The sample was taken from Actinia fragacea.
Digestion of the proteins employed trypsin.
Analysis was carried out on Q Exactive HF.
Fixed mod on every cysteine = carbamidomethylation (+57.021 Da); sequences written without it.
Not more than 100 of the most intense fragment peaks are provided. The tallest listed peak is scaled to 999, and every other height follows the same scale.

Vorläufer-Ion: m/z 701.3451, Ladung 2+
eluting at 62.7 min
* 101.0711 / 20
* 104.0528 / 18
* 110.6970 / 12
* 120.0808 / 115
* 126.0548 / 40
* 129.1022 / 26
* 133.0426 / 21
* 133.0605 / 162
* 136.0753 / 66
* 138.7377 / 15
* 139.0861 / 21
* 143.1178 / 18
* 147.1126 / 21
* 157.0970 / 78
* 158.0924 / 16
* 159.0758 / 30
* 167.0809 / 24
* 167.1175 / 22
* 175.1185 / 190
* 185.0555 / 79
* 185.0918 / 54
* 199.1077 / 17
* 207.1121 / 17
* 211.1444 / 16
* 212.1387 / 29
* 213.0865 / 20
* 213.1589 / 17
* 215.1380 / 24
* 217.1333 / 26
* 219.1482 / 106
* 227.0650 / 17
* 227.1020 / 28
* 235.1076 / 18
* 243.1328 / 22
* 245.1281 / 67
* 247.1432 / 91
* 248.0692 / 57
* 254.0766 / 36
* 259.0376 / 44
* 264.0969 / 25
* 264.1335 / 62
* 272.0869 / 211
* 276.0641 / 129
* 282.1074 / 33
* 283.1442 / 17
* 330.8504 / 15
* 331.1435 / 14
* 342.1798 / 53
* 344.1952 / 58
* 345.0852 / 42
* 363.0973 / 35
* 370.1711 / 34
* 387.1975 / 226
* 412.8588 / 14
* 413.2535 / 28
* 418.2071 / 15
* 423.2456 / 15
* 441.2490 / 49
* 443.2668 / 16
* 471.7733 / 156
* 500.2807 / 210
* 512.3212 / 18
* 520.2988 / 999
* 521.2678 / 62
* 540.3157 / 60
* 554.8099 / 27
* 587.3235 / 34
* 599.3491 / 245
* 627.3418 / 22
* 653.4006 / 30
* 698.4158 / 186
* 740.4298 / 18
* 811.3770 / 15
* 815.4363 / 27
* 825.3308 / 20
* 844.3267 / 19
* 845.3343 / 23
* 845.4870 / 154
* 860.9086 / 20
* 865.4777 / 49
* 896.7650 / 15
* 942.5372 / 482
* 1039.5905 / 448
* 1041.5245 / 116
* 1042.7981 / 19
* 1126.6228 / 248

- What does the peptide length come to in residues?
  Peptide length = 12 residues.

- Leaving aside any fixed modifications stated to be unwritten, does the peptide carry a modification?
  No, there is none to report.

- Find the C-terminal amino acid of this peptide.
  Arginine [R].

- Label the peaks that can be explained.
  120.0808: imm(F); 133.0426: imm(C(cam)); 157.0970: internal SP-CO; 158.0924: y1-NH3; 167.0809: internal SP-H2O; 175.1185: y1; 185.0918: internal SP; 211.1444: internal LP; 213.0865: internal PD; 213.1589: internal VL; 217.1333: internal PF-CO; 219.1482: internal FV-CO; 245.1281: internal PF; 247.1432: internal FV; 248.0692: a2; 276.0641: b2; 342.1798: internal PPF; 344.1952: internal PFV; 345.0852: b3-H2O; 363.0973: b3; 370.1711: y3-NH3; 387.1975: y3; 423.2456: y7^2+; 441.2490: internal PPFV; 443.2668: internal PFVV; 471.7733: y8^2+; 500.2807: y4; 520.2988: y9^2+; 540.3157: internal PPFVV; 554.8099: y10-H2O^2+; 599.3491: y5; 653.4006: internal PPFVVL; 698.4158: y6; 845.4870: y7; 942.5372: y8; 1039.5905: y9; 1126.6228: y10

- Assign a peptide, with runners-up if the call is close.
  DCSPPFVVLPDR [99%]

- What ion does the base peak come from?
  The signal at m/z 520.2988 corresponds to y9^2+, namely the last 9 residues (PPFVVLPDR), charge 2+.

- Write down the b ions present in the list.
  b2 and b3.

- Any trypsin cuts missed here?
  Missed sites: 0.

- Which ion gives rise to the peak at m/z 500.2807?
  The peak at m/z 500.2807 belongs to y4, i.e. the last 4 residues (LPDR), charge 1+.